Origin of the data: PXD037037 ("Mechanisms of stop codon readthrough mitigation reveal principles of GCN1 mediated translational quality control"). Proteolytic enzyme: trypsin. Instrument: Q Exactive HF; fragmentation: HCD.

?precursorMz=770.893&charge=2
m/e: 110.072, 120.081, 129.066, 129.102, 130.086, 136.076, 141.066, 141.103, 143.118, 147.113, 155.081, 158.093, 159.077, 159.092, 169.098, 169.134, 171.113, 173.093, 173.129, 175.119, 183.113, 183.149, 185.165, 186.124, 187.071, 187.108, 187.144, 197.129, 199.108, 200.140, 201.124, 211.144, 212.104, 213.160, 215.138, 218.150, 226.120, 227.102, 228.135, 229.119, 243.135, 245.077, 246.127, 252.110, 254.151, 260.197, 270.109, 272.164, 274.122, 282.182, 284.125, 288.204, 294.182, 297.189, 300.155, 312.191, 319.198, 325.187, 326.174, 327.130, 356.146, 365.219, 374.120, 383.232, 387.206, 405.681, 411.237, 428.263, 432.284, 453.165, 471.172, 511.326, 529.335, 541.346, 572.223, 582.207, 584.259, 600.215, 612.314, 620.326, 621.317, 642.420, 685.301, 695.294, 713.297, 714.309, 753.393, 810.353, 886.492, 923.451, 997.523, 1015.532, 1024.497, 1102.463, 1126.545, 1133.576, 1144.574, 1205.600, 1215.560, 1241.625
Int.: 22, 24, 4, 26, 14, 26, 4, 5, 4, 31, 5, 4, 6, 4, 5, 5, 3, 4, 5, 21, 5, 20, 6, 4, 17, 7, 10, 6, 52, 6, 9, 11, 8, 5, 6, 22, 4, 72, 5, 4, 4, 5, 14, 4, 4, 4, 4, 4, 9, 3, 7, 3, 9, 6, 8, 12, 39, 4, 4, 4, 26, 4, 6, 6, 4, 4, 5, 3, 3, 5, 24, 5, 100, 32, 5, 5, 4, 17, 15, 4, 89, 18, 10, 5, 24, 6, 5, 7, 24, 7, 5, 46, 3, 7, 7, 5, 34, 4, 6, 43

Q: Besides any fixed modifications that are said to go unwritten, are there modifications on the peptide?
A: None.

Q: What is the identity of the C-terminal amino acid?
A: Lysine (K)

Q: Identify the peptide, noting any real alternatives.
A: ADIPEEDELPITAK
Posterior probability: 99%

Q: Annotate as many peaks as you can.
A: [(129.10, "y1-H2O"), (130.09, "y1-NH3"), (147.11, "y1"), (155.08, "int. TA-H2O"), (159.08, "a2"), (173.09, "int. TA"), (183.15, "int. IP-CO"), (187.07, "b2"), (187.14, "int. IT-CO"), (197.13, "int. IT-H2O"), (199.11, "int. PE-CO"), (200.14, "y2-H2O"), (201.12, "y2-NH3"), (211.14, "int. IP"), (215.14, "int. IT"), (218.15, "y2"), (227.10, "int. PE"), (229.12, "int. DI"), (243.14, "int. EL"), (245.08, "int. ED"), (272.16, "a3"), (294.18, "int. PIT-H2O"), (300.16, "b3"), (312.19, "int. PIT"), (319.20, "y3"), (326.17, "int. DIP"), (356.15, "int. PEE"), (374.12, "int. EED"), (383.23, "int. PITA"), (432.28, "y4"), (471.17, "int. PEED"), (511.33, "y5-H2O"), (529.34, "y5"), (600.22, "int. PEEDE"), (612.31, "y11-H2O++"), (621.32, "y11++"), (642.42, "y6"), (713.30, "int. PEEDEL"), (886.49, "y8"), (997.52, "y9-H2O"), (1015.53, "y9"), (1144.57, "y10"), (1241.63, "y11")]

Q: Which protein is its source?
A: Uncharacterized protein T09A5.5 (T09A5.5, P45965, Caenorhabditis elegans), residues 140 to 153.

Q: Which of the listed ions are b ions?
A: b2 and b3.